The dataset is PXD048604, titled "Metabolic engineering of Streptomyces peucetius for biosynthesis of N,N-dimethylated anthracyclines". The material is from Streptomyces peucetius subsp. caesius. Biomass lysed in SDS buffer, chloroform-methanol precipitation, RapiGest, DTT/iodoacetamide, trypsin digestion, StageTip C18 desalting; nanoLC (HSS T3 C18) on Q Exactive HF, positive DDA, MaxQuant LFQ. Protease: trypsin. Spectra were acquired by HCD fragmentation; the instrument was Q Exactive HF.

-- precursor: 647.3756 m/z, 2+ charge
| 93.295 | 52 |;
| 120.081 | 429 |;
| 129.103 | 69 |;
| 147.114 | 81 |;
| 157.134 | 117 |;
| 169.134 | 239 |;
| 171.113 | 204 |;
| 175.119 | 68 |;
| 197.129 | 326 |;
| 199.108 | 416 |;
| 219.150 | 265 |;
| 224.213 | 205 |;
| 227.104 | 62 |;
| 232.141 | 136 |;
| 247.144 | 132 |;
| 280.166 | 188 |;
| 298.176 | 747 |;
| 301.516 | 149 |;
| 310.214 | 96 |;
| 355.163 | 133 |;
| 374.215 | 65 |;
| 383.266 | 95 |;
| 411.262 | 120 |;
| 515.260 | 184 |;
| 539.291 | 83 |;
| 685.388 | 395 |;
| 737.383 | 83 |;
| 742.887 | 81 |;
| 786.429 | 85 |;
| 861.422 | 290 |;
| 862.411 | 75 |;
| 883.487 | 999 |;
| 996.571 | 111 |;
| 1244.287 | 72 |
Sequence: TPVLPTPEQALK 99%
PTMs: none | Explained intensity: 64% | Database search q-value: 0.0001 | Measured neutral mass: 1292.737 Da | Order taken from the database: T1-P2, P7-L11
Assigned peaks:
| 93.295 | 52 | [n/a];
| 120.081 | 429 | [n/a];
| 129.103 | 69 | [y1-H2O];
| 147.114 | 81 | [y1];
| 157.134 | 117 | [n/a];
| 169.134 | 239 | [internal PV-CO];
| 171.113 | 204 | [a2];
| 175.119 | 68 | [n/a];
| 197.129 | 326 | [internal PV];
| 199.108 | 416 | [b2];
| 219.150 | 265 | [n/a];
| 224.213 | 205 | [n/a];
| 227.104 | 62 | [internal PE];
| 232.141 | 136 | [n/a];
| 247.144 | 132 | [n/a];
| 280.166 | 188 | [b3-H2O];
| 298.176 | 747 | [b3];
| 301.516 | 149 | [n/a];
| 310.214 | 96 | [internal PVL];
| 355.163 | 133 | [internal PEQ];
| 374.215 | 65 | [n/a];
| 383.266 | 95 | [a4];
| 411.262 | 120 | [b4];
| 515.260 | 184 | [n/a];
| 539.291 | 83 | [n/a];
| 685.388 | 395 | [y6];
| 737.383 | 83 | [n/a];
| 742.887 | 81 | [n/a];
| 786.429 | 85 | [y7];
| 861.422 | 290 | [n/a];
| 862.411 | 75 | [n/a];
| 883.487 | 999 | [y8];
| 996.571 | 111 | [y9];
| 1244.287 | 72 | [n/a]